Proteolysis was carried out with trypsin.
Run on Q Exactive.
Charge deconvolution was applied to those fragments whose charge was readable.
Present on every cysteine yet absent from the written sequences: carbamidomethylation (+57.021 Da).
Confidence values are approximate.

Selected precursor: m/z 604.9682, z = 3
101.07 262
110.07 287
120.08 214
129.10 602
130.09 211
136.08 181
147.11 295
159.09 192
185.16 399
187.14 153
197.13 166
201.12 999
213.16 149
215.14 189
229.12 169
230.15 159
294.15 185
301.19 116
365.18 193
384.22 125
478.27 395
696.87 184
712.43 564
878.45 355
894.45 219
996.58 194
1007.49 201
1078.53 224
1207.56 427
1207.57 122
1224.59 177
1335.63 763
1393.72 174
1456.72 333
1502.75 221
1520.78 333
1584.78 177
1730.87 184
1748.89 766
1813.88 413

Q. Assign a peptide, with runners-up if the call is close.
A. DLQHRLDEAEQIAM(ox)K [confident]

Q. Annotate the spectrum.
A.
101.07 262 Imm-Q
110.07 287 Imm-H
120.08 214 ?
129.10 602 y_1-H2O
130.09 211 y_1-NH3
136.08 181 ?
147.11 295 y_1
159.09 192 ?
185.16 399 ?
187.14 153 ?
197.13 166 ?
201.12 999 a_2
213.16 149 ?
215.14 189 ?
229.12 169 b_2
230.15 159 y_2-CH4SO
294.15 185 y_2
301.19 116 y_3-CH4SO
365.18 193 y_3
384.22 125 ?
478.27 395 y_4
696.87 184 ?
712.43 564 ?
878.45 355 b_7
894.45 219 ?
996.58 194 ?
1007.49 201 b_8
1078.53 224 b_9
1207.56 427 ?
1207.57 122 b_10
1224.59 177 ?
1335.63 763 b_11
1393.72 174 ?
1456.72 333 y_12
1502.75 221 ?
1520.78 333 y_13-CH4SO
1584.78 177 y_13
1730.87 184 ?
1748.89 766 ?
1813.88 413 ?

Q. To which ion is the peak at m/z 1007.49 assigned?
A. The peak at m/z 1007.49 is b_8: the first 8 residues (DLQHRLDE), charge 1+.

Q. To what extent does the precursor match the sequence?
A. -0.5 ppm, based on a calculated m/z of 604.9685.